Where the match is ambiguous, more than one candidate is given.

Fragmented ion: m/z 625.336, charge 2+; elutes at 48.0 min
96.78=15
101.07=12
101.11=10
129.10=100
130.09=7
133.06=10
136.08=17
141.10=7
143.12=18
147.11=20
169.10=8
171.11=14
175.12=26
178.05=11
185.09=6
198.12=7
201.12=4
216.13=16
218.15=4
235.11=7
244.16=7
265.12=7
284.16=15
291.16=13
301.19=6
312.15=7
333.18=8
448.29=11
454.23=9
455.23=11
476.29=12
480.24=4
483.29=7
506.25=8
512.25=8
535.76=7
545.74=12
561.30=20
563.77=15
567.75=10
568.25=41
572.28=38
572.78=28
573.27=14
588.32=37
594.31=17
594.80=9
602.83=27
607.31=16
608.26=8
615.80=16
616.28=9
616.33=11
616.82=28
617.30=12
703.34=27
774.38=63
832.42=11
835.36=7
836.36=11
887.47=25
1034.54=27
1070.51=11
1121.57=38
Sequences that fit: {"(cam)-IFRNEGISTR": "65%", "IFRNE(cam)GISTR": "5%", "none of these": "30%"}
The doubt is over which residue is modified.
Explained peaks for the leading candidate: y1 (175.12), y4 (476.29), b1 (171.11), b4 (588.32), b6 (774.38), b7 (887.47), a1 (143.12), prec-H2O^2+ (616.33), prec-NH3^2+ (616.82)

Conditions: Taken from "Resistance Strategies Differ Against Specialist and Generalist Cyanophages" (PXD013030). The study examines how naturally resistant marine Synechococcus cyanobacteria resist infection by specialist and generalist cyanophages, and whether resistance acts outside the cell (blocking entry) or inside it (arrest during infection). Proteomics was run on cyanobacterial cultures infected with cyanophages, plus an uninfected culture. The sample: organism: Synechococcus; treatment: cyanophage infection. Peptides were generated by digestion with trypsin. For these measurements the instrument was Q Exactive and fragmentation was done by HCD.